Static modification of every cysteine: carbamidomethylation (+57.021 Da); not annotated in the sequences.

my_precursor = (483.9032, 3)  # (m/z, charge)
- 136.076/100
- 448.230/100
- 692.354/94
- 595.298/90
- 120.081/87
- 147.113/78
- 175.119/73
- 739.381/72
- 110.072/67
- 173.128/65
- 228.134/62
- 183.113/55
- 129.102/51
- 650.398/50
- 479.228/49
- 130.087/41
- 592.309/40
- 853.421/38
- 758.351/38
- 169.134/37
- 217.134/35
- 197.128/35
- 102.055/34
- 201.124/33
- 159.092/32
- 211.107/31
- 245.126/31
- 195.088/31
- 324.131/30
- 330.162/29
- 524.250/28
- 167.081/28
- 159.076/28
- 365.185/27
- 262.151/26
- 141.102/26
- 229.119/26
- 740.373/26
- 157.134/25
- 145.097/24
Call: SLGHEYAPFWSR (confident, 99%)
Mods: none | Error: +2.8 ppm | Intensity explained: 57% | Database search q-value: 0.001 | From protein: Uncharacterized protein (tag-18, Q22508) | Residues: 97-108 | Species: Caenorhabditis elegans | Peptide ends: one end was not made by the enzyme | Residues whose order the peaks leave open: S1-L2, G3-E5, Y6-A7
Peak assignments:
  102.055 E immonium
  110.072 H immonium
  120.081 F immonium
  136.076 Y immonium
  159.092 W immonium
  173.128 a2
  175.119 y1
  183.113 b2-H2O
  195.088 internal-GH
  201.124 b2
  245.126 y2-NH3
  262.151 y2
  324.131 internal-GHE
  448.230 y3
  479.228 internal-YAPF
  524.250 b5
  595.298 y4
  692.354 y5
  758.351 b7

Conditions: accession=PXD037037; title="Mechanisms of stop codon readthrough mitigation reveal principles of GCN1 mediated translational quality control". Species in the dataset: Caenorhabditis elegans and Homo sapiens. Proteins were cut into peptides with trypsin. Mass spectrometer: Q Exactive HF. Fragmentation method: HCD.